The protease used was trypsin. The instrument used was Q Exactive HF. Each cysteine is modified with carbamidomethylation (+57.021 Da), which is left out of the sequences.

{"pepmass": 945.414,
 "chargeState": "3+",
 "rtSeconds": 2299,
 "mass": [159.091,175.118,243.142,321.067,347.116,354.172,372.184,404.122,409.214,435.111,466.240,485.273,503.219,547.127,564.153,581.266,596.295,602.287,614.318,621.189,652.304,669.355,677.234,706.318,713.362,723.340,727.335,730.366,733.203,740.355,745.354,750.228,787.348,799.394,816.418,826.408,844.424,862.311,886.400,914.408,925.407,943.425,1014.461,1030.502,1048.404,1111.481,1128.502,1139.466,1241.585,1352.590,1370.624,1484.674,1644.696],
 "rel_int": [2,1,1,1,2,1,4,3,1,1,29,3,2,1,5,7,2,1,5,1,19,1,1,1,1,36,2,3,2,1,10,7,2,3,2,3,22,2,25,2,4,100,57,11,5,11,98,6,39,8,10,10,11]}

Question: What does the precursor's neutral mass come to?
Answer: Evaluating 3 × (m/z − 1.00728) gives 2833.220 Da.

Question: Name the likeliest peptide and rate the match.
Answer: NKELEMVWCCNELNAGYAADGYAR [near certain]

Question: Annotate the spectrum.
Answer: 159.091 -> immonium W | 175.118 -> y1 | 243.142 -> b2 | 321.067 -> int CC | 347.116 -> int WC | 354.172 -> b3-18 | 372.184 -> b3 | 404.122 -> int CNE | 409.214 -> y3 | 435.111 -> int CCN | 466.240 -> y4 | 485.273 -> b4 | 503.219 -> int ELEM | 564.153 -> int CCNE | 581.266 -> y5 | 596.295 -> b5-18 | 614.318 -> b5 | 621.189 -> int WCCN | 652.304 -> y6 | 706.318 -> y7-17 | 723.340 -> y7 | 727.335 -> b6-18 | 745.354 -> b6 | 826.408 -> b7-18 | 844.424 -> b7 | 886.400 -> y8 | 925.407 -> y9-18 | 943.425 -> y9 | 1014.461 -> y10 | 1030.502 -> b8 | 1111.481 -> y11-17 | 1128.502 -> y11 | 1241.585 -> y12 | 1370.624 -> y13 | 1484.674 -> y14 | 1644.696 -> y15

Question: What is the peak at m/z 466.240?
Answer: The peak at m/z 466.240 is y4: the last 4 residues (GYAR), charge 1+.

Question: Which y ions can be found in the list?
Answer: y1, y3, y4, y5, y6, y7, y8, y9, y10, y11, y12, y13, y14 and y15.

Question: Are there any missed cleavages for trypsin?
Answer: The count is 1, after K2.

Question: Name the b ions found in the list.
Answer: b2, b3, b4, b5, b6, b7 and b8.